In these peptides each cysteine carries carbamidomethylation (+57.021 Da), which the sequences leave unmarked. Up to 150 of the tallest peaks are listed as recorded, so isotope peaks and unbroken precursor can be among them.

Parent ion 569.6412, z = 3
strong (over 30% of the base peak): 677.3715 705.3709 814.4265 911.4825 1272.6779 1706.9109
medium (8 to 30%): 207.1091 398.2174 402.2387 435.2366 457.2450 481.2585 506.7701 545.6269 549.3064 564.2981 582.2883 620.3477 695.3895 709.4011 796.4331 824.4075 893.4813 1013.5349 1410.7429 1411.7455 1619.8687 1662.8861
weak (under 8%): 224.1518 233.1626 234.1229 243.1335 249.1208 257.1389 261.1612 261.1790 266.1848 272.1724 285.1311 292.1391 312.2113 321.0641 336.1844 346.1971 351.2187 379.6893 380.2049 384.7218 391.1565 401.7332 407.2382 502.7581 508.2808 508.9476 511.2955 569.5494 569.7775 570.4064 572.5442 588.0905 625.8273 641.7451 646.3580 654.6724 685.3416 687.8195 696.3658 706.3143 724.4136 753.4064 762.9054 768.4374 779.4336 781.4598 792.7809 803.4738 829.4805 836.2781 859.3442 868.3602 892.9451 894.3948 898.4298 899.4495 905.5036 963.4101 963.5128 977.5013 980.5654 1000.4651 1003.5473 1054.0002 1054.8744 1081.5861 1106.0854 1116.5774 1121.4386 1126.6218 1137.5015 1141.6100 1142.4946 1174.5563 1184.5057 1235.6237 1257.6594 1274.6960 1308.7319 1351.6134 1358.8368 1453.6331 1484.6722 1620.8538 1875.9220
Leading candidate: SPLHFLTPHGAFQVR - 99%
Modified residues: none
Matched intensity: 55%
Cleavages seen: 11 of 14
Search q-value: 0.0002
From protein: RNA ligase 1 (Rlig1, Q8BHN7)
Protein positions: 213-227
Taxon: Mus musculus
Measured neutral mass: 1705.902 Da
Labelled peaks: 402.2387 [y3 +QVR] | 549.3064 [y4 +F] | 620.3477 [y5 +A] | 677.3715 [y6 +G] | 814.4265 [y7 +H] | 911.4825 [y8 +P] | 506.7701 [y9++ +T] | 1272.6779 [y11 +FL] | 705.3709 [y12++ +H] | 508.2808 [y13+++ +L] | 1619.8687 [y14 +P] | 435.2366 [b4] | 695.3895 [b6 +FL] | 796.4331 [b7 +T] | 893.4813 [b8 +P] | 696.3658 [y12-H2O++] | 753.4064 [y13-NH3++] | 564.2981 [b5-H2O] | 407.2382 [a4] | 768.4374 [a7] | 1706.9109 [parent] | 257.1389 [internal-HF-CO] | 285.1311 [internal-HF] | 292.1391 [internal-PHG] | 398.2174 [internal-LHF] | 709.4011 [internal-PLHFLT]

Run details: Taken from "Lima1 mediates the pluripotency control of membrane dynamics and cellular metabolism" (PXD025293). Source organism: Mus musculus. Recorded for this sample: treatment: proximity-dependent biotinylation of Lima1 interactors; extract: anti-biotin antibody enrichment of biotinylated peptides. Digestion enzyme: trypsin. The experiment used timsTOF Pro as its mass spectrometer. Processing: isotope clusters collapsed and converted to charge 1; other peaks left as measured.